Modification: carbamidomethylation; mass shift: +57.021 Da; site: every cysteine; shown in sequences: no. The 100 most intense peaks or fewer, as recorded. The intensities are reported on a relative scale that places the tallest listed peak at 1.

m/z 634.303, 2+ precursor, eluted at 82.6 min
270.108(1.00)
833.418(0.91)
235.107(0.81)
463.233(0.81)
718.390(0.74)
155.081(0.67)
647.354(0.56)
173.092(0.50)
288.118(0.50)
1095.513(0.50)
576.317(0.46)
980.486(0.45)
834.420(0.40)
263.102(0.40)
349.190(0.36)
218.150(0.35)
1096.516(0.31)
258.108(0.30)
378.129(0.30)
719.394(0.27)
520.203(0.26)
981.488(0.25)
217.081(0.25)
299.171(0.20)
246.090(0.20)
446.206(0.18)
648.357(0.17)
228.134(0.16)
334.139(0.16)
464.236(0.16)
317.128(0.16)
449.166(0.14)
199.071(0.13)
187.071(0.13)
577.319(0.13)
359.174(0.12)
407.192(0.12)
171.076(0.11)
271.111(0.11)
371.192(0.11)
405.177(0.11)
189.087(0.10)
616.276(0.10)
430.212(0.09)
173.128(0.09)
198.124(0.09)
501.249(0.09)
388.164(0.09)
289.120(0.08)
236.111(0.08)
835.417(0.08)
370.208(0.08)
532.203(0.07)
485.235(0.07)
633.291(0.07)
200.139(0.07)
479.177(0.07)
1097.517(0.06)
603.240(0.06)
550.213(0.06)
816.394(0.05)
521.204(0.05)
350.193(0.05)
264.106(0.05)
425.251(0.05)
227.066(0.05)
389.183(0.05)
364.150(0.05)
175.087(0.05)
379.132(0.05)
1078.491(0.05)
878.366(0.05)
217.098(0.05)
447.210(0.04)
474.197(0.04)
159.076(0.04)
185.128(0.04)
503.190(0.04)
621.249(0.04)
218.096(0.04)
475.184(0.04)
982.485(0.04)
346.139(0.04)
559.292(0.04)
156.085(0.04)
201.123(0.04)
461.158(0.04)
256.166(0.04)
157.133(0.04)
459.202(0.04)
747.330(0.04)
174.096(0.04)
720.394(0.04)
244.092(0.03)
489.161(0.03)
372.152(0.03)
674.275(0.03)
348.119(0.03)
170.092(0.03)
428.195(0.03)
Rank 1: ATDFDAAINMAK, probability 99%
Formula: C54H86N14O19S
Calculated monoisotopic mass: 1266.5914 Da
Cleavages seen: 9 of 11
Measured neutral mass: 1266.591 Da
Order taken from the database: A1-T2, A11-K12
Fragment assignments:
155.081 → b2-H2O
156.085 → b2-H2O iso1
157.133 → int(AI-CO)
159.076 → int(DA-CO)
173.092 → b2
174.096 → b2 iso1
185.128 → int(AI)
187.071 → int(DA)
189.087 → int(TD-CO)
199.071 → int(TD-H2O)
200.139 → y2-H2O
201.123 → y2-NH3
217.081 → int(TD)
218.096 → int(NM-CO)
218.150 → y2
228.134 → int(IN)
235.107 → int(DF-CO)
236.111 → int(DF-CO) iso1
246.090 → int(NM)
256.166 → int(AAI)
258.108 → int(DAA)
263.102 → int(DF)
264.106 → int(DF) iso1
270.108 → b3-H2O
271.111 → b3-H2O iso1
288.118 → b3
289.120 → b3 iso1
299.171 → int(AIN)
317.128 → int(NMA)
334.139 → int(FDA)
346.139 → int(TDF-H2O)
349.190 → y3
350.193 → y3 iso1
359.174 → int(INM)
364.150 → int(TDF)
370.208 → int(AAIN)
371.192 → int(DAAI)
378.129 → int(DFD)
379.132 → int(DFD) iso1
405.177 → int(FDAA)
430.212 → int(AINM)
446.206 → y4-NH3
447.210 → y4-NH3 iso1
449.166 → int(DFDA)
463.233 → y4
464.236 → y4 iso1
479.177 → int(TDFD)
532.203 → b5-H2O
550.213 → b5
559.292 → y5-NH3
576.317 → y5
577.319 → y5 iso1
603.240 → b6-H2O
621.249 → b6
647.354 → y6
648.357 → y6 iso1
674.275 → b7-H2O
718.390 → y7
719.394 → y7 iso1
720.394 → y7 iso2
816.394 → y8-NH3
833.418 → y8
834.420 → y8 iso1
835.417 → y8 iso2
980.486 → y9
981.488 → y9 iso1
982.485 → y9 iso2
1078.491 → y10-NH3
1095.513 → y10
1096.516 → y10 iso1
1097.517 → y10 iso2

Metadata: Species listed for the study: Alteromonas macleodii and Ruegeria pomeroyi DSS-3. Sample details: strain: DSS-3; material: cells; medium: glucose + acetate. Digestion enzyme: trypsin. The experiment used Orbitrap Fusion as its mass spectrometer.